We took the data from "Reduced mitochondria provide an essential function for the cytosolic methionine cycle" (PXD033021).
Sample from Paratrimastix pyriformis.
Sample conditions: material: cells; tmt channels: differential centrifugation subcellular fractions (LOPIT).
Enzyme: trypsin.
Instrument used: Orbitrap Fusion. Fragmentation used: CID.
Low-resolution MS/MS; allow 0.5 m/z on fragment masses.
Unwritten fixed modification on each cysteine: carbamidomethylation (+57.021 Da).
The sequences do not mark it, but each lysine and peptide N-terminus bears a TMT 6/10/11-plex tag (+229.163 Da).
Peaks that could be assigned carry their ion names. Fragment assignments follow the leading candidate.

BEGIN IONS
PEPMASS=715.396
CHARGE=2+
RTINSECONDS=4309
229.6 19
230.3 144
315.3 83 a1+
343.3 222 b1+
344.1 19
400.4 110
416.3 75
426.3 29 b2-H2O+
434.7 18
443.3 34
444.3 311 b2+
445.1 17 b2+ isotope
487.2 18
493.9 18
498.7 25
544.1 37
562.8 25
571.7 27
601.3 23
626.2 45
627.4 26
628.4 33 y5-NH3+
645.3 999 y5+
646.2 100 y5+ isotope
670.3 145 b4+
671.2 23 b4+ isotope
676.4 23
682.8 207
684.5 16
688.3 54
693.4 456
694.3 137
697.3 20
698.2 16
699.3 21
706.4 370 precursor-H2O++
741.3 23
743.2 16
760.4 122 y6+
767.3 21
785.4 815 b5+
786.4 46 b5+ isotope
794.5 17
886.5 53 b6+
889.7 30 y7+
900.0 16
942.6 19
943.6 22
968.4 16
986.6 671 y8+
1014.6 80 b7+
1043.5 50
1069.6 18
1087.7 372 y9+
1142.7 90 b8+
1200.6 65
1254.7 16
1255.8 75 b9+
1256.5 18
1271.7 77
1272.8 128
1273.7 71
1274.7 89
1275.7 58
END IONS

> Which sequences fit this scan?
{"LTPEDTQQLR": 0.99}

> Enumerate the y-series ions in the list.
y5, y6, y7, y8 and y9.

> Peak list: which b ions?
b1, b2, b4, b5, b6, b7, b8 and b9.